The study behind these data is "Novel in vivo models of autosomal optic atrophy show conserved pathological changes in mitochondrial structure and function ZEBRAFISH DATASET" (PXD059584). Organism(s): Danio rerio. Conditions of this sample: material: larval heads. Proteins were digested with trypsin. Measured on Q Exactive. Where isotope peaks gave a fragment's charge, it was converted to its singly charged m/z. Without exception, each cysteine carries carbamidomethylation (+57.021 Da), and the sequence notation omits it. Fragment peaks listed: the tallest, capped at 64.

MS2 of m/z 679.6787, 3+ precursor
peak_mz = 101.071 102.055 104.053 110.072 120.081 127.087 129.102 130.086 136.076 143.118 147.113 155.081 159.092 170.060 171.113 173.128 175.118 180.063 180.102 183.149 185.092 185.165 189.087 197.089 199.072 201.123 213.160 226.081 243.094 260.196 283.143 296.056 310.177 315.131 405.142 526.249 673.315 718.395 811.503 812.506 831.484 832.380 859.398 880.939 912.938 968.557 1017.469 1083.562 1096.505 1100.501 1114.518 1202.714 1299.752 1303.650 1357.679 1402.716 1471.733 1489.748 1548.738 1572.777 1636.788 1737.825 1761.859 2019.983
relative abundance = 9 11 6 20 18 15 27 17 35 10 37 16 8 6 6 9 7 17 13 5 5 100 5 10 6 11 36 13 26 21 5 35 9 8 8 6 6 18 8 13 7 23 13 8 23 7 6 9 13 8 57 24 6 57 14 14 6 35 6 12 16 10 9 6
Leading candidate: VLSTM(ox)SVGYDHLSLEELK [high]
Modified residues: oxidation on M5; Molecular formula: C89H145N21O31S; Monoisotopic mass: 2036.0136 Da; Precursor mass error: +0.3 ppm; Explained intensity: 53%; Backbone bonds with an ion: 11 of 17; Source protein: Glyoxylate reductase/hydroxypyruvate reductase (grhprb, F1QYH7); Organism: Danio rerio; Order not shown by the fragments: V1-L2, G8-Y9, D10-H11, S13-E16
Fragment assignments: Imm-E (102.055), Imm-M (104.053), Imm-H (110.072), y1-H2O (129.102), y1-NH3 (130.086), Imm-Y (136.076), y1 (147.113), int(LS-CO) (173.128), a2 (185.165), int(ST) (189.087), int(LS) (201.123), b2 (213.160), y2 (260.196), y6 (718.395), y7 (831.484), y16-CH4SO^2+ (880.939), y16^2+ (912.938), y9 (1083.562), y11 (1303.650), y12 (1402.716), y13-H2O (1471.733), y13 (1489.748), y14-CH4SO (1572.777), y14 (1636.788), y15 (1737.825)